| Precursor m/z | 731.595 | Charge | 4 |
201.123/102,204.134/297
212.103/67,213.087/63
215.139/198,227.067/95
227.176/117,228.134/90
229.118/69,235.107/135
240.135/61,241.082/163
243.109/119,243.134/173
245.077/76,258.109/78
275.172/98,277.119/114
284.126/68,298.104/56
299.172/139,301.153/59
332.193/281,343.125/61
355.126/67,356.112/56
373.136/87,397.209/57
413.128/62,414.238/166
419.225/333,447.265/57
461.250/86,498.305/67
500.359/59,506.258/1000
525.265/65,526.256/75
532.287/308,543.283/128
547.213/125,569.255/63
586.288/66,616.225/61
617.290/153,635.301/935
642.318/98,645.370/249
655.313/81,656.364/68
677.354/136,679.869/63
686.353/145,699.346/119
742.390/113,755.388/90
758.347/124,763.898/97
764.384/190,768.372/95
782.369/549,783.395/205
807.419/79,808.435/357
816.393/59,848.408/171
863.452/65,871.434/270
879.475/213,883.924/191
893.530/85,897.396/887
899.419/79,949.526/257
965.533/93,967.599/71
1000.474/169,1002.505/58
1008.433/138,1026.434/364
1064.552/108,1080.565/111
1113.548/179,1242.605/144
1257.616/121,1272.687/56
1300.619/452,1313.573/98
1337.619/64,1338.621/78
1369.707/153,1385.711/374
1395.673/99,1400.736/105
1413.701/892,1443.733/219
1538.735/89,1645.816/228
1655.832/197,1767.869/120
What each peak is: 204.13 [y2 +GK], 275.17 [y3 +A], 332.19 [y4 +G], 419.23 [y5 +S], 506.26 [y6 +S], 635.30 [y7 +E], 782.37 [y8 +F], 897.40 [y9 +D], 1026.43 [y10 +E], 243.13 [b2 +LE], 414.24 [b3 +K(+43.01)], 543.28 [b4 +E], 656.36 [b5 +I], 525.27 [b8(2+) +ETY], 1300.62 [b10 +HN], 1413.70 [b11 +L], 763.90 [b12(2+) +L], 1655.83 [b13 +E], 617.29 [y7-H2O], 1008.43 [y10-H2O], 397.21 [b3-NH3], 526.26 [b4-NH3], 768.37 [b6-NH3], 755.39 [b12-NH3(2+)], 848.41 [b14-NH3(2+)], 215.14 [a2], 1385.71 [a11], 227.07 [internal ED-H2O], 227.18 [internal LL], 228.13 [internal NL], 243.11 [internal GGQ], 245.08 [internal ED], 258.11 [internal QE], 277.12 [internal FE], 301.15 [internal EK(+43.01)], 355.13 [internal QED-H2O], 373.14 [internal QED]
Candidates, best first: {"LEK(+43.01)EIETYHNLLEGGQEDFESSGAGK": "fairly high"}
Mods: carbamylation on K3
Chemical formula: C125H191N33O48
Share of listed intensity explained: 55%
Source protein: Keratin, type I cytoskeletal 9 (KRT9, P35527)
Protein's organism: Homo sapiens
Neutral mass: 2922.351 Da

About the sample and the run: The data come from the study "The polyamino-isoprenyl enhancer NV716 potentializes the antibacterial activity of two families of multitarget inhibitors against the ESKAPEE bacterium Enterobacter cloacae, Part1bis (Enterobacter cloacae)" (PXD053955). The sample derives from Enterobacter cloacae. Conditions of this sample: strain: ATCC 23355; material: cell lysate; extract: streptavidin enrichment of click-labelled proteins. Peptides were produced with trypsin as the protease. Instrument: Q Exactive Plus. Charge deconvolution was applied to those fragments whose charge was readable.